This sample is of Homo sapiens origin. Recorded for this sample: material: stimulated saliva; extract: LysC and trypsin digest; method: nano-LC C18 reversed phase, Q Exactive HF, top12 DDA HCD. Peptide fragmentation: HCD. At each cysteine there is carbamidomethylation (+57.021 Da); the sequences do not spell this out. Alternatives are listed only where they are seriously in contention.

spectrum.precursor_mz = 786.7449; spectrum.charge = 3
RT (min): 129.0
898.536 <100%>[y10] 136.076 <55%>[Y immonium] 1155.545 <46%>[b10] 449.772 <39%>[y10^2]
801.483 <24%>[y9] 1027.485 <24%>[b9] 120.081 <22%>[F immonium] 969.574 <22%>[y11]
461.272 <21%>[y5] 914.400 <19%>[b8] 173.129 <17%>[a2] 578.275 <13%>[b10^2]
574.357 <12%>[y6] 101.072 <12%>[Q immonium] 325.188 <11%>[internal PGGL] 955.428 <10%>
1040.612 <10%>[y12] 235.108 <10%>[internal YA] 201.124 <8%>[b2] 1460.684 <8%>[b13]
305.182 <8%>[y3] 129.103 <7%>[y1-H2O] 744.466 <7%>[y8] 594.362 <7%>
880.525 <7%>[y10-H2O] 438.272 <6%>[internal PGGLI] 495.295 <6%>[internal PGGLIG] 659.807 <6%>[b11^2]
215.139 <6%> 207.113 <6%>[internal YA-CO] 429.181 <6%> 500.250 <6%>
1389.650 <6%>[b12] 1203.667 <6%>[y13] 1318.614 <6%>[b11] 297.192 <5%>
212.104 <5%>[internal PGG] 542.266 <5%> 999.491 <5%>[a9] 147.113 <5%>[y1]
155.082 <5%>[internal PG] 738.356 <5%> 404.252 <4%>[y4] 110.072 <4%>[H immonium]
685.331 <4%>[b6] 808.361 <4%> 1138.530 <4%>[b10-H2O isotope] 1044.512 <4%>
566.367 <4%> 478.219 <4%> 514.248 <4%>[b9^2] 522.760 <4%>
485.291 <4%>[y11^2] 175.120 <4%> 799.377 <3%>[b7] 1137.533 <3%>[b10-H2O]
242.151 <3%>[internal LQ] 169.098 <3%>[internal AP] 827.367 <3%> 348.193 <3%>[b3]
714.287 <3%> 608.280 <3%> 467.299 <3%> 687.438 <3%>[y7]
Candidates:
- SLFAEHNDLQYAAPGGLIGVGTK (confident)
Modified residues: none; Elemental formula: C106H164N28O33; Monoisotopic mass: 2357.2016 Da; Precursor error: +4.8 ppm; Intensity explained: 88%; Bonds covered: 18 of 22; Measured neutral mass: 2357.213 Da